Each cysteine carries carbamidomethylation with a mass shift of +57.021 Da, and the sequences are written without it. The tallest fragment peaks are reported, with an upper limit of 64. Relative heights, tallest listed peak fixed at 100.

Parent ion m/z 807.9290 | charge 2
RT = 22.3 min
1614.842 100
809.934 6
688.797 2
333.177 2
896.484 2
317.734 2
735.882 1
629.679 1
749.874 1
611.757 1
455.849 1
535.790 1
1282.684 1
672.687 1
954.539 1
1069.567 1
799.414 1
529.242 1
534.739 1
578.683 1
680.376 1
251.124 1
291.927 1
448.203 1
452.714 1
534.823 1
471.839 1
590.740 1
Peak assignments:
- y3, 333.177
- y4, 448.203
- y15-NH3 2+, 749.874
- parent-NH3 2+, 799.414
- b9, 896.484
- b13, 1282.684
- parent, 1614.842
Peptide call: VNLGLRGGETAVDGEK
Est. probability: 60%
Precursor neutral mass: 1613.843 Da

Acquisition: Sample organism: Caulobacter vibrioides NA1000. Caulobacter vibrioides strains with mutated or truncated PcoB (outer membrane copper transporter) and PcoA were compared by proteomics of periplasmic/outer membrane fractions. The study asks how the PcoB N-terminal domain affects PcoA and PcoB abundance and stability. Conditions of this sample: strain: NA1000; medium: PYE. Digested with trypsin. Run on timsTOF Pro.